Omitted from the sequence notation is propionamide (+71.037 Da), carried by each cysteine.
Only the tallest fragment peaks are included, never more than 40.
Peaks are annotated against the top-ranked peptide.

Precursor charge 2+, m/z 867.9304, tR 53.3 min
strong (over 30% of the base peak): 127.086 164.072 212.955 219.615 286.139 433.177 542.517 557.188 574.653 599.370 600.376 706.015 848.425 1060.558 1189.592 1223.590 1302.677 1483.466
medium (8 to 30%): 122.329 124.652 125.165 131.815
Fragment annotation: 1060.558 [y9] | 1189.592 [y10 +E] | 1302.677 [y11 +L] | 286.139 [b3 +ADV] | 433.177 [b4 +M[Oxidation]]
Match: ADVM[Oxidation]LEPFRPGVMEK (fairly confident, 90%)
Elemental formula: C76H123N19O23S2 | Monoisotopic mass: 1733.8481 Da | Explained intensity: 26% | Cleavages seen: 4 of 14 | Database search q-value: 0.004 | Measured neutral mass: 1733.846 Da | Stretches of unproven order: A1-V3, P7-K15

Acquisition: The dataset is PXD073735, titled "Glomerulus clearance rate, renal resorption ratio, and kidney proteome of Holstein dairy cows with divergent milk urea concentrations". The sample is from Bos taurus. Sample conditions: strain: German Holstein; material: kidney cortex and medulla; medium: total mixed ration, 15% crude protein. The proteins had been digested by trypsin. Spectra were acquired on Q Exactive HF.